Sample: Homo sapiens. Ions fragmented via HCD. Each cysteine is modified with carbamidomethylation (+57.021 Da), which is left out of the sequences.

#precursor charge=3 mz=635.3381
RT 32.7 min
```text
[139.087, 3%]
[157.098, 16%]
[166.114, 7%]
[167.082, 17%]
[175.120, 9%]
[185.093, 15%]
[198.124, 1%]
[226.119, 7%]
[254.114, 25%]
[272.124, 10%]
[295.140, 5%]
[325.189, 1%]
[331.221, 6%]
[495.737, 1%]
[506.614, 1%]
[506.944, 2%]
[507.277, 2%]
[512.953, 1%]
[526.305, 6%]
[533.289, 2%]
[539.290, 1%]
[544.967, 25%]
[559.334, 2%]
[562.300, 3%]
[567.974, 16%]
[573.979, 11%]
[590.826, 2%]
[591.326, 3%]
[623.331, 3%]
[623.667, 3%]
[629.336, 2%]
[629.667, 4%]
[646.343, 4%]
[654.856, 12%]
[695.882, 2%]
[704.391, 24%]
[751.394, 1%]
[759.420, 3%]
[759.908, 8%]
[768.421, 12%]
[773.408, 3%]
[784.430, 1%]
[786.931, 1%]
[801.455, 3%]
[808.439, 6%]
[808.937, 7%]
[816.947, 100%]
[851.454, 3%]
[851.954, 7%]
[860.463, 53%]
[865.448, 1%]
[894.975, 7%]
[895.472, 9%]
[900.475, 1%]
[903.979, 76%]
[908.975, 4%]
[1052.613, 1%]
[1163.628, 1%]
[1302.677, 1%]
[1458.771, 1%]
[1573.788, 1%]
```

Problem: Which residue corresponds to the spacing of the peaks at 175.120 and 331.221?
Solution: The residue mass of arginine (R) is 156.101, which matches the gap of 156.101.

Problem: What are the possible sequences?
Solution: PSSPQVQEHILEVERR 99%

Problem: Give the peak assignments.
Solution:
175.120  y1
331.221  y2
166.114  y2(2+)
559.334  y4
801.455  y6
526.305  y8(2+)
590.826  y9(2+)
654.856  y10(2+)
704.391  y11(2+)
768.421  y12(2+)
816.947  y13(2+)
544.967  y13(3+)
860.463  y14(2+)
573.979  y14(3+)
903.979  y15(2+)
185.093  b2
272.124  b3
495.737  b9(2+)
1573.788  b14
865.448  b15(2+)
784.430  y6-NH3
1163.628  y9-NH3
646.343  y10-NH3(2+)
695.882  y11-NH3(2+)
759.420  y12-H2O(2+)
759.908  y12-NH3(2+)
808.439  y13-NH3(2+)
851.454  y14-H2O(2+)
851.954  y14-NH3(2+)
894.975  y15-H2O(2+)
895.472  y15-NH3(2+)
167.082  b2-H2O
254.114  b3-H2O
157.098  a2
629.336  precursor-H2O(3+)
629.667  precursor-NH3(3+)
198.124  int. PQ-CO
226.119  int. PQ
325.189  int. PQV
591.326  y9(2+)+i
808.937  y13-NH3(2+)+i